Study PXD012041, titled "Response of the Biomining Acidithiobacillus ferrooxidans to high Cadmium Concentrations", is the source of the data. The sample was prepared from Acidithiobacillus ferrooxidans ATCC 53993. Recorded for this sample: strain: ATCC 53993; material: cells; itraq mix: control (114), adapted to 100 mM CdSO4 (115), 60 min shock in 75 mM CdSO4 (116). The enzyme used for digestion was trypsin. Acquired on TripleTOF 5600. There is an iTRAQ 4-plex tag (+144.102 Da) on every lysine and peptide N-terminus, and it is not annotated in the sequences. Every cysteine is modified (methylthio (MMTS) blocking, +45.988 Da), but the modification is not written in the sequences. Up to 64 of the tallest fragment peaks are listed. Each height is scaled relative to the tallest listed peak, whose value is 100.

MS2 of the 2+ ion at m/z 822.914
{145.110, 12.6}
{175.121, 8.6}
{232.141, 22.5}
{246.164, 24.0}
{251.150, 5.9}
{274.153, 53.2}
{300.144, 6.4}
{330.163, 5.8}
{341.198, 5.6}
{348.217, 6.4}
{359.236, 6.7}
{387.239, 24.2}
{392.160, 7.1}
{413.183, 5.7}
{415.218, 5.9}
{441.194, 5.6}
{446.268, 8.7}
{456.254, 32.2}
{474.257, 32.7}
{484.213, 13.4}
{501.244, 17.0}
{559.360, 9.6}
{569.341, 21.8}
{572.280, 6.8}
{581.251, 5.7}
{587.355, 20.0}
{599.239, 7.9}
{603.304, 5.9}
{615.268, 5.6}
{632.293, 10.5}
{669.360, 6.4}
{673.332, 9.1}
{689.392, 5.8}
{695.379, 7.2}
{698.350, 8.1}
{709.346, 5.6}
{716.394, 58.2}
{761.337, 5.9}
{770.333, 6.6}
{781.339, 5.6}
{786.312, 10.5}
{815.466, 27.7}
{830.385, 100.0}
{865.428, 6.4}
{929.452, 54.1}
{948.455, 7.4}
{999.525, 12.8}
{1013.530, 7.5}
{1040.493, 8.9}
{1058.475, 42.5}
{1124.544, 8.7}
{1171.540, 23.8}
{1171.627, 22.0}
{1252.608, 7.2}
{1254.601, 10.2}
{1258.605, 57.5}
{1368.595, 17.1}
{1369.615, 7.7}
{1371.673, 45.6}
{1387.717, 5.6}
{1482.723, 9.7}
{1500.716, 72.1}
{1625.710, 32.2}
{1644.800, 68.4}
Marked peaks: 175.121: y1 +R; 232.141: y2 +G; 501.244: y5 +GPD; 632.293: y6 +M; 830.385: y8 +PT; 929.452: y9 +V; 1258.605: y12 +SLE; 1371.673: y13 +I; 274.153: b1 +E; 387.239: b2 +I; 587.355: b4 +SL; 716.394: b5 +E; 815.466: b6 +V; 484.213: y5-NH3; 615.268: y6-NH3; 1040.493: y10-H2O; 456.254: b3-H2O; 569.341: b4-H2O; 359.236: a2; 446.268: a3; 559.360: a4; 145.110: whole tag
Putative peptide: EISLEVPTMGPDGR, probability 99%
Mods: only the fixed ones
Molecular formula: C67[13C]3H117N18[15N]O24S
Monoisotopic mass: 1643.8311 Da
From protein: J domain-containing protein (DN052_11735, A0A2W1KFB7)
Residues: 147-160
Measured neutral mass: 1643.813 Da
Order not shown by the fragments: S3-L4, P7-T8, G10-D12